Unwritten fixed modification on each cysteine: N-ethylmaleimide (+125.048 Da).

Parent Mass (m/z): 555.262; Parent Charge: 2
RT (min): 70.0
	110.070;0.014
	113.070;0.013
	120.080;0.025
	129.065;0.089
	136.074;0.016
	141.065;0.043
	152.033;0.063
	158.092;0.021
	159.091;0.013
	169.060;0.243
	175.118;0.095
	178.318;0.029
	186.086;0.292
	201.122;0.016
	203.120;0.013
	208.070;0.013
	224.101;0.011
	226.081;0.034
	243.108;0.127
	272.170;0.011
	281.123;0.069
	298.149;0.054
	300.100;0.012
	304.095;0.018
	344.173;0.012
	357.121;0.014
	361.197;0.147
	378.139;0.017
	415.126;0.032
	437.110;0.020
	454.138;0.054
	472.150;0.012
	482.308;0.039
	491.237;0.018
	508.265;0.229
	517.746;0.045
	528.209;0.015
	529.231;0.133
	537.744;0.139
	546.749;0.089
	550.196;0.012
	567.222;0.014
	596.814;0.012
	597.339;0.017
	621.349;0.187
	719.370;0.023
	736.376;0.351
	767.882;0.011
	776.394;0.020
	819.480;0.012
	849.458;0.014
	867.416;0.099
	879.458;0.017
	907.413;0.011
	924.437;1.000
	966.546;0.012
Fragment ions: {"120.080": "imm. F", "158.092": "a2", "159.091": "imm. W", "169.060": "b2-NH3", "175.118": "y1", "186.086": "b2", "226.081": "b3-NH3", "243.108": "b3", "304.095": "int(GMD)", "344.173": "y2-NH3", "357.121": "b4-NH3", "361.197": "y2", "472.150": "b5-NH3", "491.237": "y3-NH3", "508.265": "y3", "517.746": "y8-H2O²⁺", "546.749": "prec-NH3²⁺", "621.349": "y4", "736.376": "y5", "867.416": "y6", "907.413": "y7-NH3", "924.437": "y7"}
Ranking:
1) GQGMDLFWR, 99%
Modified residues: none
Calculated mass: 1108.5124 Da
Observed mass: 1108.509 Da
Order not fixed by the main ion series: G1-Q2

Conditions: Species listed for the study: Yarrowia lipolytica and Rhodotorula toruloides. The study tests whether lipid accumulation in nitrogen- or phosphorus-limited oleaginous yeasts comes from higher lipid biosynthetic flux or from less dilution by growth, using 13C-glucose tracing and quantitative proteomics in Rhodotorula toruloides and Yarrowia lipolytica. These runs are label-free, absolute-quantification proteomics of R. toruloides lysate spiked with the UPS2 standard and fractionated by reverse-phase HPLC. Experimental condition: strain: IFO0880; material: cells; method: label-free data-dependent acquisition, Orbitrap Fusion Lumos. Digestion was done with trypsin. Tandem mass spectra were obtained by HCD.